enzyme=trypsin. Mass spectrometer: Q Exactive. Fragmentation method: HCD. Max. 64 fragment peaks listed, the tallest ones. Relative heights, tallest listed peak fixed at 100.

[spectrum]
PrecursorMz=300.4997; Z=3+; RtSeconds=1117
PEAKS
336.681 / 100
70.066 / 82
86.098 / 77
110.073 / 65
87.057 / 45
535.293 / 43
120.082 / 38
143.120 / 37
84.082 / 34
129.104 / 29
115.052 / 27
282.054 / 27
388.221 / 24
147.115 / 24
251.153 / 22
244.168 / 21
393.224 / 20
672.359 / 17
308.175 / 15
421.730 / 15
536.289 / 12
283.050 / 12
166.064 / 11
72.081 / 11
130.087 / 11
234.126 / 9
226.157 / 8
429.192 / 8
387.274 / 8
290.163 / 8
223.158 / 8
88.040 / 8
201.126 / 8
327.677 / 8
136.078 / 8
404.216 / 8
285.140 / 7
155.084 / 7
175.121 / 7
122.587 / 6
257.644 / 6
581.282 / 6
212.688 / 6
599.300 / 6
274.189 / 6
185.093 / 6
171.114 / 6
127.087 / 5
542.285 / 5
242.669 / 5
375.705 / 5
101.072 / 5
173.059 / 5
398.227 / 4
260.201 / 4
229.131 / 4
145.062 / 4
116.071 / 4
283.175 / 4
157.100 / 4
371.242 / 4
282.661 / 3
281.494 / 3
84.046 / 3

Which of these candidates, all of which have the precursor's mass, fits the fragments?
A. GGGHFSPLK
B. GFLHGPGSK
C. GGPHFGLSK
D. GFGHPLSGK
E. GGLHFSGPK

E - GGLHFSGPK.

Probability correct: 0.99
Peak assignments: P immonium (70.07); K-NH3 immonium (84.08); L/I immonium (86.10); a2 (87.06); H immonium (110.07); b2 (115.05); F immonium (120.08); y2++ (122.59); GP-CO internal (127.09); y1-H2O (129.10); y1-NH3 (130.09); GL-CO internal (143.12); SG internal (145.06); y1 (147.12); GP internal (155.08); GL internal (171.11); LH-CO internal (223.16); y2-H2O (226.16); y2 (244.17); LH internal (251.15); y8+++ (281.49); HF internal (285.14); GLH internal (308.18); y6-H2O++ (327.68); y6++ (336.68); y4 (388.22); y7++ (393.22); y8++ (421.73); HFSG internal (429.19); y5 (535.29); b6-H2O (581.28); b6 (599.30); y6 (672.36)